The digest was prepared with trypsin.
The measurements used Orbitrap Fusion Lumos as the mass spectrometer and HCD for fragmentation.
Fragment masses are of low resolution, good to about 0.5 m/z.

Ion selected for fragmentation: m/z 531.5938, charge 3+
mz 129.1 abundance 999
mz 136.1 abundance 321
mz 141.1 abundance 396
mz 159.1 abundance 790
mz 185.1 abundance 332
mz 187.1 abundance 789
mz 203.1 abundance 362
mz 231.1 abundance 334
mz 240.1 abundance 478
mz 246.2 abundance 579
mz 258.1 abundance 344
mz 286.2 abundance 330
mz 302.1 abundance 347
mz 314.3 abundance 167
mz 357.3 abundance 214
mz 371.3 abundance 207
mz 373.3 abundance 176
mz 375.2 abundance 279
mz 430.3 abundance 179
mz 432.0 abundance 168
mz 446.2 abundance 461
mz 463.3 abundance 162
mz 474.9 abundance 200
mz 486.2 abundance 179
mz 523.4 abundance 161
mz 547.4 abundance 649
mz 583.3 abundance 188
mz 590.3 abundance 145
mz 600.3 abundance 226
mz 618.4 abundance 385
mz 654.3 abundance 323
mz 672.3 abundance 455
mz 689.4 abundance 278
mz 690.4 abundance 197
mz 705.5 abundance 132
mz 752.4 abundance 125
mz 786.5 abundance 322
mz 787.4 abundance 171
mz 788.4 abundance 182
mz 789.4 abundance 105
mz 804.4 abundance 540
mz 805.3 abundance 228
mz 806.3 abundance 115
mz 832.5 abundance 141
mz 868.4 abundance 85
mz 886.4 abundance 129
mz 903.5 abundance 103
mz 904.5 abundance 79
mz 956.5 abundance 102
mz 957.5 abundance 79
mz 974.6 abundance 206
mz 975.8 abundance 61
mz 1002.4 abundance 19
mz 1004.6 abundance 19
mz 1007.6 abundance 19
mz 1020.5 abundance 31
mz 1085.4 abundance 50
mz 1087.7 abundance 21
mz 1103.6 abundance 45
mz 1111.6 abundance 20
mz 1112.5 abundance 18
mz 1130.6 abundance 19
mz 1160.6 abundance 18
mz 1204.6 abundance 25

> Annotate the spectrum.
a2	159.1
b2	187.1
y2	246.2
y3	375.2
y4	446.2
y5	547.4
y6-H2O	600.3
y6	618.4
b7-H2O or y7-NH3	672.3
y7	689.4
y8	804.4
y8 13C	805.3
y9-NH3 or b9-H2O	886.4
y9	903.5
y10	974.6
y10 13C	975.8
y11-H2O	1085.4
y11	1103.6
y12	1204.6

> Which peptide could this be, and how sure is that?
  GETTTEAVDAATAEKV 99%

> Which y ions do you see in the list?
y2, y3, y4, y5, y6, y7, y8, y9, y10, y11 and y12.